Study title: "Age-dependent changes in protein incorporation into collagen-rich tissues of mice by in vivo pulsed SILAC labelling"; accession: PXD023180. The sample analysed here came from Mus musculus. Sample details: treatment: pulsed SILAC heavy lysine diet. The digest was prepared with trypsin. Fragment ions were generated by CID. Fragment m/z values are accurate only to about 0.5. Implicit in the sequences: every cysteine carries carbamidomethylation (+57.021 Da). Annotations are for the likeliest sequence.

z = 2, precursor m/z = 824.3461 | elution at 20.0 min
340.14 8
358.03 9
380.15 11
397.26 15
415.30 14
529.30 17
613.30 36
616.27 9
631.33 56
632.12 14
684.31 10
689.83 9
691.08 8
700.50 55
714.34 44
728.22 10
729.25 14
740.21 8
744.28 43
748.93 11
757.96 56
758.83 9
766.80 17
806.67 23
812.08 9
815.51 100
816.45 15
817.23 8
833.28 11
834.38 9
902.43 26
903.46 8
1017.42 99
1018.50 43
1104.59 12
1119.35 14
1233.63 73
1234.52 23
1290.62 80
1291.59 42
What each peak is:
  415.30 y4
  631.33 y6
  833.28 y8
  1119.35 y11
  529.30 b5
  616.27 b6
  744.28 b7
  902.43 b9
  1017.42 b10
  1104.59 b11
  1233.63 b12
  1290.62 b13
  714.34 b14²⁺
  757.96 b15²⁺
  340.14 y3-H2O
  397.26 y4-H2O
  613.30 y6-H2O
  728.22 y7-H2O
  729.25 y7-NH3
  903.46 b9 13C
  1018.50 b10 13C
  1234.52 b12 13C
  1291.59 b13 13C
Rank 1: RGVSESQASDSEGHSD (99%)
Molecular formula: C62H98N22O31 | Theoretical neutral mass: 1646.6768 Da | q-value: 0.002 | Cleavage: one end was not made by the enzyme | Order taken from the database: R1-E5